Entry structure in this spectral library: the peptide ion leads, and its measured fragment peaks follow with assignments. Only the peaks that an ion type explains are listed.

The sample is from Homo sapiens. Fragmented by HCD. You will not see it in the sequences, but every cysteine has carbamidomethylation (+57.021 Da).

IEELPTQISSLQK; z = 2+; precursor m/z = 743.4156
'129.102': 33 <y1-H2O>
'130.086': 8 <y1-NH3>
'147.113': 24 <y1>
'215.139': 53 <a2>
'243.134': 94 <b2>
'327.165': 11 <PTQ internal>
'354.165': 7 <b3-H2O>
'372.176': 91 <b3>
'475.288': 8 <y4>
'485.267': 10 <b4>
'501.284': 20 <y9 2+>
'562.321': 19 <y5>
'675.404': 11 <y6>
'983.542': 7 <y9-H2O>
'1001.563': 100 <y9>
'1114.634': 8 <y10>
'1243.706': 10 <y11>
ID confidence: very high

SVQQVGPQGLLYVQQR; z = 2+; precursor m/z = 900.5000
'159.114': 7 <a2>
'175.120': 4 <y1>
'187.109': 7 <b2>
'200.141': 2 <VQ-CO internal>
'226.120': 2 <PQ internal>
'228.135': 4 <VQ internal>
'257.126': 25 <QQ internal>
'283.141': 3 <GPQ internal>
'297.157': 2 <b3-H2O>
'303.179': 5 <y2>
'315.168': 15 <b3>
'356.195': 6 <VQQ internal>
'396.228': 2 <PQGL internal>
'426.197': 3 <b4-NH3>
'431.238': 17 <y3>
'443.227': 20 <b4>
'514.302': 4 <a5>
'524.284': 5 <b5-H2O>
'525.271': 4 <b5-NH3>
'530.307': 14 <y4>
'542.297': 10 <b5>
'581.309': 3 <b6-H2O>
'599.317': 3 <b6>
'601.341': 5 <y10 2+>
'629.851': 4 <y11 2+>
'679.383': 2 <y12 2+>
'693.371': 21 <y5>
'743.416': 2 <y13 2+>
'806.455': 18 <y6>
'891.490': 2 <precursor-H2O 2+>
'919.540': 5 <y7>
'976.561': 18 <y8>
'1087.589': 3 <y9-NH3>
'1201.675': 38 <y10>
'1241.668': 3 <y11-NH3>
'1258.697': 100 <y11>
'1357.765': 22 <y12>
'1468.805': 2 <y13-NH3>
'1485.823': 5 <y13>
ID confidence: very high